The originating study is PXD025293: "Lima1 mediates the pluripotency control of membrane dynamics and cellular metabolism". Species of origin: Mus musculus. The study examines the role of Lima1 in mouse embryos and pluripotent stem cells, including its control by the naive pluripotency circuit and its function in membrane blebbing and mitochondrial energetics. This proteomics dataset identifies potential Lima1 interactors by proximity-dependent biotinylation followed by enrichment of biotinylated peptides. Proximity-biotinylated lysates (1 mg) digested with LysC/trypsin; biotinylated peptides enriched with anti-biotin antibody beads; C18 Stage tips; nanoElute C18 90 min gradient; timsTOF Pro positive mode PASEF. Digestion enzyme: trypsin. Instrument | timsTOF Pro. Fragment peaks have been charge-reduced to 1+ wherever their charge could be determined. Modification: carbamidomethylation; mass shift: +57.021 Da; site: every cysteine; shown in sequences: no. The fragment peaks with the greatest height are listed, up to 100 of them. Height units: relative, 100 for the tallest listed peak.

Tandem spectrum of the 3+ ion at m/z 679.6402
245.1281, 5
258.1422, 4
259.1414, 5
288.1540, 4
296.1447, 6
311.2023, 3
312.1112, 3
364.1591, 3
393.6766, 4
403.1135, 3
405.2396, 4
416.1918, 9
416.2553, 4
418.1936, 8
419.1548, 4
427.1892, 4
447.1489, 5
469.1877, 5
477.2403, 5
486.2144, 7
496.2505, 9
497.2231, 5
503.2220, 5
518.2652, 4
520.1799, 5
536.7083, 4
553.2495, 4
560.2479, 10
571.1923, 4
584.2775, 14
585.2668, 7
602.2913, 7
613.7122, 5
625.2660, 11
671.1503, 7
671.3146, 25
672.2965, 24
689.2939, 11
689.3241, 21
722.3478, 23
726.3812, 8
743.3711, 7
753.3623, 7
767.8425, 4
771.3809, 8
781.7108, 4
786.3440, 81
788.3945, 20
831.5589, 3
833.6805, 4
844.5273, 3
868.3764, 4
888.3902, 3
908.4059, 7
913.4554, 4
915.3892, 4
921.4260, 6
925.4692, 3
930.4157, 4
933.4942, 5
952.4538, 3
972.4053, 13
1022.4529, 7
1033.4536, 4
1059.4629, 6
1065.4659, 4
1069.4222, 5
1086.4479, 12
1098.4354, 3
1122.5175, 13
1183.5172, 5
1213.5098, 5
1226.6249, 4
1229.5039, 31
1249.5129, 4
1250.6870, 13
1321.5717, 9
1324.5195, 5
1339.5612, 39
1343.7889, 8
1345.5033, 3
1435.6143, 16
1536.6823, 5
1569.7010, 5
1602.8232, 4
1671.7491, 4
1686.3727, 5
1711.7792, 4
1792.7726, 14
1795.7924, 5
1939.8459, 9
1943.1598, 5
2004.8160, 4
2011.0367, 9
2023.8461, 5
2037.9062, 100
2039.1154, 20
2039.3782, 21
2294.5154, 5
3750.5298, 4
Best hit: PFGNSVSVYNGEPEHM[Oxidation]EK
Probability correct: 95%
PTMs: oxidation on M16; Formula: C88H129N23O31S; Precursor error: +2.1 ppm; Share of listed intensity explained: 44%; Bond coverage: 14 of 17; Measured neutral mass: 2035.899 Da
Interpreted peaks: y6 786.3440, b7-H2O 671.3146, b7-NH3 672.2965, y6-CH4SO 722.3478, b7 689.3241, b8 788.3945, y12 1435.6143, y16 1792.7726, b6-H2O 584.2775, b11 1122.5175, y8 972.4053, y9 1086.4479, y5 689.2939, y10^2 625.2660, y4 560.2479, b4 416.1918, y17 1939.8459, y4-CH4SO 496.2505, y8-CH4SO 908.4059, b6-NH3 585.2668, y9-CH4SO 1022.4529, b6 602.2913, b5 503.2220, b2 245.1281, y9-NH3 1069.4222, y13^2 767.8425, y6^2 393.6766, y2-H2O 258.1422, y15-CH4SO 1671.7491, y7 915.3892, y10 1249.5129, y15^2 868.3764, int PEH 364.1591, y16-NH3^2 888.3902